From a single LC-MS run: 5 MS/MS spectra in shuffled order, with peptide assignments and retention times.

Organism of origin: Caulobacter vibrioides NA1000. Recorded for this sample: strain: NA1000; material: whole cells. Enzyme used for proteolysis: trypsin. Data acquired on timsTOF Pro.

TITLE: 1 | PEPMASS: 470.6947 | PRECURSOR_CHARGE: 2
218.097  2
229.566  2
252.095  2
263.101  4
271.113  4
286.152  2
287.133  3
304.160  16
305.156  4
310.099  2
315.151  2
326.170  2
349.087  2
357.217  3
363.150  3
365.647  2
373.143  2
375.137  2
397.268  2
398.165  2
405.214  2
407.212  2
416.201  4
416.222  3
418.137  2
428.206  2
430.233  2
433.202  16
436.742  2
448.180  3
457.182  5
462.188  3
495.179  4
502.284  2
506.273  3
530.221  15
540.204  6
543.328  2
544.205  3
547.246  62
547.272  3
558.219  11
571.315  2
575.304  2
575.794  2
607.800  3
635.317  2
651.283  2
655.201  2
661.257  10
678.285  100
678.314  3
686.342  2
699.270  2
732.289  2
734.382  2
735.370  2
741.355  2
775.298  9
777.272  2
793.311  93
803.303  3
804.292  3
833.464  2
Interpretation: FDMNEER 99%
Ions assigned:
- b(2), 263.101
- y(2)-H2O, 286.152
- y(2)-NH3, 287.133
- y(2), 304.160
- y(3), 433.202
- y(4)-NH3, 530.221
- y(4), 547.246
- y(5)-NH3, 661.257
- y(5), 678.285
- y(6)-H2O, 775.298
- y(6), 793.311
RT (min): 20.2

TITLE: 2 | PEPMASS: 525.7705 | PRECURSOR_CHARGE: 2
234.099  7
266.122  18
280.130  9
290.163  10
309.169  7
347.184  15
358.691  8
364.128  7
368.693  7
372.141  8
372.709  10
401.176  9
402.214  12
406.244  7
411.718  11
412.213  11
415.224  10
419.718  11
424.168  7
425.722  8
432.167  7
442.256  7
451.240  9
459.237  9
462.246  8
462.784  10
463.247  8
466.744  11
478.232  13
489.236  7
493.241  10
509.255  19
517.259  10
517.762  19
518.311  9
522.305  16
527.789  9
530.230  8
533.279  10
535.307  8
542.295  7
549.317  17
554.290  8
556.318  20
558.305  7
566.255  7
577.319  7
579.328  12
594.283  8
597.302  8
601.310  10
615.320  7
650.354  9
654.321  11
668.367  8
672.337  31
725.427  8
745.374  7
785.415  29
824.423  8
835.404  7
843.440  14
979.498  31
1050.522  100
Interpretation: AHGIAVTHSTG 98%
Ions assigned:
- b(3), 266.122
- y(4), 401.176
- parent-NH3++, 517.259
- b(6), 549.317
- b(7), 650.354
- y(7)-H2O, 654.321
- y(7), 672.337
- y(8), 785.415
- y(9)-H2O, 824.423
- y(10), 979.498
RT (min): 14.4

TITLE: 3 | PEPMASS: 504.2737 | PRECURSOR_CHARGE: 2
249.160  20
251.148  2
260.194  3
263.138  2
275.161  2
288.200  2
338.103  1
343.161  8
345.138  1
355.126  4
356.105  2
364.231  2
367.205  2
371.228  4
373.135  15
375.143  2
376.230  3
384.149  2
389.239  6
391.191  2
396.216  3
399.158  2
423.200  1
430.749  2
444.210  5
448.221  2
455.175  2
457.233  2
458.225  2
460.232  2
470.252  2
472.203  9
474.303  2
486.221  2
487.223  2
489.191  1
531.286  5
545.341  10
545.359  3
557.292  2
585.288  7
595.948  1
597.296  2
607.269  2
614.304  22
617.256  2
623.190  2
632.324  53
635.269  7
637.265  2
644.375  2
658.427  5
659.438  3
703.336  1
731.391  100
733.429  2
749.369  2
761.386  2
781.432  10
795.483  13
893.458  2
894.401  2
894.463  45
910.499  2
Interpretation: LYVQDEIK 95%
Ions assigned:
- a(2), 249.160
- y(2), 260.194
- int. YV, 263.138
- int. VQD, 343.161
- int. QDE-H2O, 355.126
- y(3)-H2O, 371.228
- int. QDE, 373.135
- b(3), 376.230
- y(3), 389.239
- int. VQDE, 472.203
- int. QDEI, 486.221
- y(5)-H2O, 614.304
- y(5), 632.324
- y(6), 731.391
- y(7), 894.463
RT (min): 27.3

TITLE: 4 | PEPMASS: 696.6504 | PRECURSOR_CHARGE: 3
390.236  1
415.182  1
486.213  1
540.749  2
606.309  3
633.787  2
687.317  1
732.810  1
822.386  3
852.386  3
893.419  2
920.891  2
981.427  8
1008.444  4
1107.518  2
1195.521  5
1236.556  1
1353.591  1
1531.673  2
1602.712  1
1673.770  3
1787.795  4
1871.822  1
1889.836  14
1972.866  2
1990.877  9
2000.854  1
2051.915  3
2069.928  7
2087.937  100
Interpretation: PTTDAAASHEVDASESEAATK 99%
Ions assigned:
- y(4), 390.236
- b(4), 415.182
- b(5), 486.213
- b(11)++, 540.749
- y(6), 606.309
- b(13)++, 633.787
- y(13)++, 687.317
- b(15)-H2O++, 732.810
- y(8), 822.386
- b(9), 852.386
- y(9), 893.419
- b(19)++, 920.891
- b(10), 981.427
- y(10), 1008.444
- y(11), 1107.518
- b(12), 1195.521
- y(12), 1236.556
- b(14), 1353.591
- y(15), 1531.673
- y(16), 1602.712
- y(17), 1673.770
- y(19)-H2O, 1871.822
- y(19), 1889.836
- y(20)-H2O, 1972.866
- y(20), 1990.877
- parent, 2087.937
RT (min): 19.2

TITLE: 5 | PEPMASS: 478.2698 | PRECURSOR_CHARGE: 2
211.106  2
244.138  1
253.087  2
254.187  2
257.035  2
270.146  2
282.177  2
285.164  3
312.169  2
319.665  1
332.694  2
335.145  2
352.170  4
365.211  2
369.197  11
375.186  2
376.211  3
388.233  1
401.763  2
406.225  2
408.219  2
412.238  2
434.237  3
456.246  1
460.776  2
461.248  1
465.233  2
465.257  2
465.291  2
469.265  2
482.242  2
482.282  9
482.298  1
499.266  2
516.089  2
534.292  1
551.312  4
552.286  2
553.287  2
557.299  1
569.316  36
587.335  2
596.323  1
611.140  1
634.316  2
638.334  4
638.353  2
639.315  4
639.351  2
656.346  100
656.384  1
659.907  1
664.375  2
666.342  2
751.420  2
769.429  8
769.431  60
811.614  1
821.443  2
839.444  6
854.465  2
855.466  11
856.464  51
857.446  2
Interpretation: VSLSSIGHR 99%
Ions assigned:
- b(3)-H2O, 282.177
- y(5)++, 285.164
- y(3)-NH3, 352.170
- y(3), 369.197
- int. SLSS, 375.186
- y(7)-H2O++, 376.211
- b(5)-H2O, 456.246
- y(4)-NH3, 465.257
- parent-H2O++, 469.265
- y(4), 482.282
- y(5)-H2O, 551.312
- y(5)-NH3, 552.286
- y(5), 569.316
- b(6), 587.335
- y(6)-H2O, 638.334
- y(6)-NH3, 639.315
- y(6), 656.346
- y(7)-H2O, 751.420
- y(7), 769.431
- y(8)-NH3, 839.444
- y(8), 856.464
RT (min): 22.3